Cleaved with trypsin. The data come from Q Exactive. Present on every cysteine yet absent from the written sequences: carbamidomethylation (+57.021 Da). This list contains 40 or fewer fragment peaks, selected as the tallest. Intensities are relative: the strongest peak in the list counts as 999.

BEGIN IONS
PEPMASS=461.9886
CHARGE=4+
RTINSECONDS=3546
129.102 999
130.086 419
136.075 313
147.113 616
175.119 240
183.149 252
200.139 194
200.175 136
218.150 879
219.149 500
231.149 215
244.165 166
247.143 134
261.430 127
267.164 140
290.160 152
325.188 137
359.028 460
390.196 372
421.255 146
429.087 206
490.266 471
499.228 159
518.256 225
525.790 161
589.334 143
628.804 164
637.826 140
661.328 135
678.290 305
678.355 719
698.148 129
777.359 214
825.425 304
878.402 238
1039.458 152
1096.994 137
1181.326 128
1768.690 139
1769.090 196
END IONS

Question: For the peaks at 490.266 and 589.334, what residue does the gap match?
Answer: The two peaks differ by 99.068; this matches valine (V), residue mass 99.068.

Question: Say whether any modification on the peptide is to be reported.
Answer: None to report.

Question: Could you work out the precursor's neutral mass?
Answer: M = (m/z − 1.00728) × 4 = 1843.925 Da.

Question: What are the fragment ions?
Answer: y1-H2O at 129.10, y1-NH3 at 130.09, y1 at 147.11, y2-H2O at 200.14, a2 at 200.18, y2 at 218.15, int. FV-CO at 219.15, int. FV at 247.14, b3-H2O at 325.19, y4 at 390.20, b4 at 490.27, y10-H2O^2 at 499.23, y6 at 518.26, b10-H2O^2 at 525.79, b5 at 589.33, y13^2 at 628.80, y7 at 678.29, y8 at 777.36, y9 at 878.40

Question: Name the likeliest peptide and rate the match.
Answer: KVDFVAGLHTVCGAGDAK
Probability: 99%

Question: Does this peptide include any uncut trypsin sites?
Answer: n = 1; after K1.